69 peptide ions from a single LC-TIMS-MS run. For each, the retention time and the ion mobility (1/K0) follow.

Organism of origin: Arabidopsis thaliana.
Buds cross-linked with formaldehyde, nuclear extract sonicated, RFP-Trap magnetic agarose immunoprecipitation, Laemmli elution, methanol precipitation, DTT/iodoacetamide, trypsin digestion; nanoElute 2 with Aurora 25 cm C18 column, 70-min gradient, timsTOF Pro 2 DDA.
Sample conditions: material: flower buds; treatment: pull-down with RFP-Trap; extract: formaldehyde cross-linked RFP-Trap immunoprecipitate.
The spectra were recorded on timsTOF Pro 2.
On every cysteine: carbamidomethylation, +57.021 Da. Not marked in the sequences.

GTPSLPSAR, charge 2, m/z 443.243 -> 1/K0 0.783, RT 18.3 min
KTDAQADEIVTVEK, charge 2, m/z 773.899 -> 1/K0 1.011, RT 20.4 min
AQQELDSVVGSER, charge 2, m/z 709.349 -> 1/K0 0.972, RT 23.7 min
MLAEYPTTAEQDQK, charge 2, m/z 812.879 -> 1/K0 1.054, RT 23.7 min
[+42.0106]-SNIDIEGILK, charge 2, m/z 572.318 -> 1/K0 0.913, RT 67.9 min
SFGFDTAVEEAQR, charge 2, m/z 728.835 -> 1/K0 0.983, RT 44.1 min
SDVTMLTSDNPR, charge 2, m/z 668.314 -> 1/K0 0.962, RT 25.6 min
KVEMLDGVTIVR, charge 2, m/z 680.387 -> 1/K0 0.978, RT 45.5 min
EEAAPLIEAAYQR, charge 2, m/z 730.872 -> 1/K0 1.001, RT 43.3 min
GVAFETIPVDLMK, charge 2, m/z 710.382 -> 1/K0 0.986, RT 69.9 min
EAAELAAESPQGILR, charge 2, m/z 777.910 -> 1/K0 1.040, RT 44.1 min
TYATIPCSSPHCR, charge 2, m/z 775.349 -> 1/K0 1.111, RT 16.6 min
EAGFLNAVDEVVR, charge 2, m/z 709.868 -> 1/K0 0.977, RT 65.8 min
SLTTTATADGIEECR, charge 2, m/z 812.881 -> 1/K0 1.021, RT 24.6 min
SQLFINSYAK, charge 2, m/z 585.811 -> 1/K0 0.897, RT 37.2 min
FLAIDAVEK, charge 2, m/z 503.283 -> 1/K0 0.867, RT 43.6 min
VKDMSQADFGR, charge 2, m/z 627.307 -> 1/K0 0.918, RT 15.9 min
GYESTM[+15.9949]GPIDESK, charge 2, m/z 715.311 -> 1/K0 0.954, RT 15.6 min
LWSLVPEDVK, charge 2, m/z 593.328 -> 1/K0 0.931, RT 60.0 min
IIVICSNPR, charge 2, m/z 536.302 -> 1/K0 0.891, RT 28.3 min
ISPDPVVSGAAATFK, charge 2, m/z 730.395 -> 1/K0 1.009, RT 45.1 min
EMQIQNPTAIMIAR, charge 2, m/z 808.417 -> 1/K0 1.065, RT 56.5 min
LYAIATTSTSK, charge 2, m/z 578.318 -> 1/K0 0.895, RT 23.5 min
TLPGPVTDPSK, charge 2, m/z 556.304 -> 1/K0 0.861, RT 22.2 min
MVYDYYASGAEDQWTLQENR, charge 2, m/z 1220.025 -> 1/K0 1.225, RT 53.0 min
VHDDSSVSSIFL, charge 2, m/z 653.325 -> 1/K0 0.946, RT 58.0 min
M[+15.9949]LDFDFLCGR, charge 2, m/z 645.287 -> 1/K0 0.927, RT 67.2 min
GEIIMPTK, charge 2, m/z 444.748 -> 1/K0 0.792, RT 25.6 min
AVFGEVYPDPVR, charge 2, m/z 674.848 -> 1/K0 0.961, RT 48.0 min
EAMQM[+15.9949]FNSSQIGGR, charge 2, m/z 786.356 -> 1/K0 0.992, RT 24.9 min
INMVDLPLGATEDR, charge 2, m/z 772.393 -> 1/K0 1.024, RT 59.7 min
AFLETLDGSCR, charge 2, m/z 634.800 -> 1/K0 0.922, RT 40.6 min
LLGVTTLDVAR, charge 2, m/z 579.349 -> 1/K0 0.916, RT 53.4 min
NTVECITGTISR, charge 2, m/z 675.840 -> 1/K0 0.947, RT 32.1 min
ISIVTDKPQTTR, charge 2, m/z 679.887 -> 1/K0 1.011, RT 18.7 min
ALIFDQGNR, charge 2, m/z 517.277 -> 1/K0 0.843, RT 32.5 min
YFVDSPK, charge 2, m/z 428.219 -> 1/K0 0.814, RT 20.3 min
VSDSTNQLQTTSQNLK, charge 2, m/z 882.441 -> 1/K0 1.094, RT 19.7 min
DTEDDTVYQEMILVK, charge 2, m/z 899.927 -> 1/K0 1.090, RT 61.2 min
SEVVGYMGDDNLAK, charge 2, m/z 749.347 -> 1/K0 1.009, RT 33.2 min
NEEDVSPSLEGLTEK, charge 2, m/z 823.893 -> 1/K0 1.054, RT 38.7 min
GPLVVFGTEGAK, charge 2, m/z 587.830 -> 1/K0 0.899, RT 45.8 min
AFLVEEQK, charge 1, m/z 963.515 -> 1/K0 1.225, RT 26.3 min
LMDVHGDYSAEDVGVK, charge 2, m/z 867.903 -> 1/K0 1.071, RT 30.8 min
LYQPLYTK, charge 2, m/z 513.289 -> 1/K0 0.860, RT 27.7 min
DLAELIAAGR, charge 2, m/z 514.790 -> 1/K0 0.830, RT 55.7 min
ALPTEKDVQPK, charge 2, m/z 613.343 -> 1/K0 0.947, RT 15.3 min
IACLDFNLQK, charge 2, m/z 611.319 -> 1/K0 0.917, RT 49.0 min
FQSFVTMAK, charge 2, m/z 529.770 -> 1/K0 0.873, RT 40.3 min
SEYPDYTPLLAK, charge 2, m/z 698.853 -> 1/K0 0.975, RT 47.5 min
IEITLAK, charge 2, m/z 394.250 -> 1/K0 0.771, RT 33.5 min
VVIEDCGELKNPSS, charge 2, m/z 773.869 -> 1/K0 0.999, RT 26.0 min
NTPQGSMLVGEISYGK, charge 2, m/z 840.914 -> 1/K0 1.057, RT 46.0 min
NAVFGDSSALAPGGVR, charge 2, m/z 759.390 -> 1/K0 1.024, RT 41.5 min
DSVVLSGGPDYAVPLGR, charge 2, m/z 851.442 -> 1/K0 1.074, RT 54.4 min
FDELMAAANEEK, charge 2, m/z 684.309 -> 1/K0 0.966, RT 32.9 min
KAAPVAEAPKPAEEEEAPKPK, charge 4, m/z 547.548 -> 1/K0 0.879, RT 13.5 min
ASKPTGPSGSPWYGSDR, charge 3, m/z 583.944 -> 1/K0 0.803, RT 19.9 min
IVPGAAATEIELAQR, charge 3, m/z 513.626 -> 1/K0 0.802, RT 44.9 min
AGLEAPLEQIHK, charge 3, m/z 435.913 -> 1/K0 0.771, RT 34.5 min
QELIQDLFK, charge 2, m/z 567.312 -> 1/K0 0.912, RT 64.0 min
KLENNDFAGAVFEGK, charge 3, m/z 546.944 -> 1/K0 0.791, RT 40.1 min
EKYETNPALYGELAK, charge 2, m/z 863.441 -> 1/K0 1.102, RT 33.7 min
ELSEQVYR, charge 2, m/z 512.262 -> 1/K0 0.840, RT 18.1 min
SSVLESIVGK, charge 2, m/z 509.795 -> 1/K0 0.849, RT 47.4 min
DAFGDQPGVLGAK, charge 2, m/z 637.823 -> 1/K0 0.935, RT 34.2 min
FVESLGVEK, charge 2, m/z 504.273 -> 1/K0 0.853, RT 28.4 min
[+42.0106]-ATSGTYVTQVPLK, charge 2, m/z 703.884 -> 1/K0 1.046, RT 45.7 min
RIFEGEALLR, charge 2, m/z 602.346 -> 1/K0 0.931, RT 39.5 min